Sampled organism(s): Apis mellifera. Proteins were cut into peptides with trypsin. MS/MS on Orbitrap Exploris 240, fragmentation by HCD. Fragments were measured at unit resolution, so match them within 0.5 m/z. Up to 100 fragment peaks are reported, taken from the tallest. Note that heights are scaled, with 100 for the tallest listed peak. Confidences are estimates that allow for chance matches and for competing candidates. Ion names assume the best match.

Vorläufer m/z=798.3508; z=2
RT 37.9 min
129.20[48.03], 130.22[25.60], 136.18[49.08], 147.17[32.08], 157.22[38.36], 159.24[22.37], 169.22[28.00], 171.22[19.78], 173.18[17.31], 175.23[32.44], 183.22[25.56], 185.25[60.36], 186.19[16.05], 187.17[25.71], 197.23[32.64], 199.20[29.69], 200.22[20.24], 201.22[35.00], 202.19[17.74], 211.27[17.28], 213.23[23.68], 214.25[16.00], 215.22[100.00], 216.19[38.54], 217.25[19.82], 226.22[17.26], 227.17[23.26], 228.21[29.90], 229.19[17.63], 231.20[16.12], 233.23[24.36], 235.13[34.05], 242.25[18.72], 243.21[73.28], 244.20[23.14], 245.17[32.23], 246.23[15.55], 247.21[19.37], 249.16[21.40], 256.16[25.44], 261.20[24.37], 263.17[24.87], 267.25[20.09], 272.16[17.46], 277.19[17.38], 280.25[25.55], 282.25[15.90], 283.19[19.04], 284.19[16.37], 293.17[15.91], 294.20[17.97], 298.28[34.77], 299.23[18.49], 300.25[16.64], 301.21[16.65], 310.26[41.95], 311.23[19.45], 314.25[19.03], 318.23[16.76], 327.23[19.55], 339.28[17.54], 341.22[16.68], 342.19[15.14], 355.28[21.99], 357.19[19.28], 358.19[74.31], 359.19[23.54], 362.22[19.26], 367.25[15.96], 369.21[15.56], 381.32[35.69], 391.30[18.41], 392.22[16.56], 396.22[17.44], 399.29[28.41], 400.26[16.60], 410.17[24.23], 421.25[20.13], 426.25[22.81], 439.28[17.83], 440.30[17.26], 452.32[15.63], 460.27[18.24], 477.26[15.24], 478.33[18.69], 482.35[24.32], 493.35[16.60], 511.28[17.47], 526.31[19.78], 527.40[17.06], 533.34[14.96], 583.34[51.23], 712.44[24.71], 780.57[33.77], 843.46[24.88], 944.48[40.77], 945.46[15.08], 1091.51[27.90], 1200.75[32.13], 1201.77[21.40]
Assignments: 215.22 -> a2 | 358.19 -> b3 | 243.21 -> b2 | 583.34 -> y5 | 136.18 -> Imm-Y | 129.20 -> y1-H2O | 310.26 -> y2 | 944.48 -> y8 | 147.17 -> y1 | 1091.51 -> y9 | 843.46 -> y7 | 712.44 -> y6 | 359.19 -> b3 isotope | 421.25 -> y3-H2O | 526.31 -> y4 | 439.28 -> y3 | 293.17 -> y2-NH3 | 477.26 -> a4 | 945.46 -> y8 isotope
Candidates:
- LEDFFTMEGSEYK 99%
Molecular formula: C72H102N14O25S
Monoisotopic mass: 1594.6861 Da
Matched intensity: 28%
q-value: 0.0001
Neutral mass: 1594.687 Da
Order not shown by the fragments: L1-E2